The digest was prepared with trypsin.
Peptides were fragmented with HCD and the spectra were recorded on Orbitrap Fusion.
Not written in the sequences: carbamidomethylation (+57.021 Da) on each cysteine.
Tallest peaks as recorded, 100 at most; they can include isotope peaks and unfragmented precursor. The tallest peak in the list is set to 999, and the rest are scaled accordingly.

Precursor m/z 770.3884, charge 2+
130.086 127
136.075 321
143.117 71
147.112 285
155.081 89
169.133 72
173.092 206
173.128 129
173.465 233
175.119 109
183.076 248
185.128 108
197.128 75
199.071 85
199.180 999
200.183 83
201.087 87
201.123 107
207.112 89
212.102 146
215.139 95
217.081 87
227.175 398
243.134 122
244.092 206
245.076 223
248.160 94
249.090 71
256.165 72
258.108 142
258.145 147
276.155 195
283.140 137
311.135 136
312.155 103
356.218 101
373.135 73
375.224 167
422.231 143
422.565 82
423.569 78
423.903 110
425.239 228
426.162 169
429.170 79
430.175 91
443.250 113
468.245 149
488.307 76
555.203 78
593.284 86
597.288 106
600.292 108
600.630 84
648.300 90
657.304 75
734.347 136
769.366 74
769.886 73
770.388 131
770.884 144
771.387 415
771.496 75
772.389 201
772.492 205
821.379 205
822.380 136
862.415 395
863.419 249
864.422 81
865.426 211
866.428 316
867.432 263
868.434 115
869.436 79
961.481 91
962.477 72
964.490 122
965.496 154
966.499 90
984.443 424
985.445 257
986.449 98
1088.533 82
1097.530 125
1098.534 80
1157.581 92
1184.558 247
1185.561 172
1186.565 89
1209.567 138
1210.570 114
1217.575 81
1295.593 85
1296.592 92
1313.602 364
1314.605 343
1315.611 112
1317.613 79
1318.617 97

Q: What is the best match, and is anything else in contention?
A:
* IIESIYSHEGYTK	very strong

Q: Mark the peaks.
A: y1-NH3 = 130.086; Imm-Y = 136.075; y1 = 147.112; a2 = 199.180; a2 13C = 200.183; b2 = 227.175; y2 = 248.160; b3 = 356.218; b4-H2O = 425.239; b4 = 443.250; y4 = 468.245; y5 = 597.288; y11-H2O++ = 648.300; y11++ = 657.304; y6 = 734.347; prec++ = 770.388; prec++ 13C = 770.884; y7 = 821.379; y7 13C = 822.380; y8 = 984.443; y8 13C = 985.445; y8 13C2 = 986.449; y9 = 1097.530; y9 13C = 1098.534; y10 = 1184.558; y10 13C = 1185.561; y10 13C2 = 1186.565; y11-H2O = 1295.593; y11-H2O 13C = 1296.592; y11 = 1313.602; y11 13C = 1314.605; y11 13C2 = 1315.611

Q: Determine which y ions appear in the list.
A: y1, y2, y4, y5, y6, y7, y8, y9, y10 and y11.

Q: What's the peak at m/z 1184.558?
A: m/z 1184.558 is labelled y10, which refers to the last 10 residues (SIYSHEGYTK), charge 1+.

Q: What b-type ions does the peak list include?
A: b2, b3 and b4.